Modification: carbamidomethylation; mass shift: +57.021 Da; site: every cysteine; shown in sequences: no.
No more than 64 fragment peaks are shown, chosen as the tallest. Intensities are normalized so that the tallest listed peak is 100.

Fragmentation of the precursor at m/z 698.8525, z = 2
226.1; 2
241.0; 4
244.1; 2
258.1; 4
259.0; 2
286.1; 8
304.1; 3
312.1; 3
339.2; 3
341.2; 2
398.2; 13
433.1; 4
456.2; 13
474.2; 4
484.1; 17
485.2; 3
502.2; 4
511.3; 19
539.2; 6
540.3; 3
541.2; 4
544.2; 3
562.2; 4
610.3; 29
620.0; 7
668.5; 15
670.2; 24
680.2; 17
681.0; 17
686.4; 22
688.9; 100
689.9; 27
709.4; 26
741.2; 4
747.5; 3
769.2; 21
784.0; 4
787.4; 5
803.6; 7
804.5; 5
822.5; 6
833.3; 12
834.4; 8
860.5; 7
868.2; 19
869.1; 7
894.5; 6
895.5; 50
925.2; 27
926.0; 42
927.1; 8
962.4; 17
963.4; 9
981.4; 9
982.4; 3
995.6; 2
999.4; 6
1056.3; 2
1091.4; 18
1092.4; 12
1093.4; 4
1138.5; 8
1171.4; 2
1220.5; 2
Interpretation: EEGWWVVIGDAK(+8)
P(correct): 99%
Error: -0.7 ppm | Matched intensity: 34% | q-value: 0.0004 | Neutral mass: 1395.690 Da | Stretches of unproven order: A11-K12
Peak labels:
226.1: y2
241.0: b2-H2O
259.0: b2
341.2: y3
398.2: y4
474.2: a4
484.1: b4-H2O
502.2: b4
511.3: y5
541.2: y9^2
610.3: y6
670.2: b5-H2O
709.4: y7
769.2: b6-H2O
787.4: b6
895.5: y8
981.4: b8-H2O
982.4: b8-H2O iso1
999.4: b8
1138.5: y10
1171.4: b10

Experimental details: The sample was taken from Homo sapiens. Experimental condition: strain: 293T; material: cell lysate; extract: streptavidin affinity purification. Digestion enzyme: trypsin. Spectrometer: LTQ Orbitrap Velos. Low-resolution MS/MS; allow 0.5 m/z on fragment masses.